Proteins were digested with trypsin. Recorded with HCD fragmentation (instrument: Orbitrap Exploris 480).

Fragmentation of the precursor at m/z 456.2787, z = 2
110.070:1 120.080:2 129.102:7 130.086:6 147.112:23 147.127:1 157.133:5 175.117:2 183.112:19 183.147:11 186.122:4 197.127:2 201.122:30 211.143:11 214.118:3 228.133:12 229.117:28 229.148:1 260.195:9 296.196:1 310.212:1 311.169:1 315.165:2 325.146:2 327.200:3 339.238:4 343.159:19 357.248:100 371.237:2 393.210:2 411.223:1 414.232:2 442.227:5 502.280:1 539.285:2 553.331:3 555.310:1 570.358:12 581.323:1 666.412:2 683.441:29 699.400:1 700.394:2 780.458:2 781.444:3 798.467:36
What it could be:
1. LDLNVPLK [0.99]
Modifications: none
Elemental formula: C42H74N10O12
Theoretical neutral mass: 910.5488 Da
Precursor mass error: -6.5 ppm
Intensity explained: 88%
Bonds covered: 6 of 7
Peaks accounted for:
- 357.248: y3
- 798.467: y7
- 201.122: a2
- 683.441: y6
- 229.117: b2
- 147.112: y1
- 343.159: int DLN
- 570.358: y5
- 228.133: int LN
- 183.147: int PL-28
- 211.143: int PL
- 260.195: y2
- 129.102: y1-18
- 130.086: y1-17
- 442.227: int DLNV
- 186.122: int NV-28
- 339.238: y3-18
- 553.331: y5-17
- 327.200: int LNV
- 781.444: y7-17
- 214.118: int NV
- 197.127: int VP
- 780.458: y7-18
- 666.412: y6-17
- 311.169: int NVP
- 310.212: int VPL
- 555.310: b5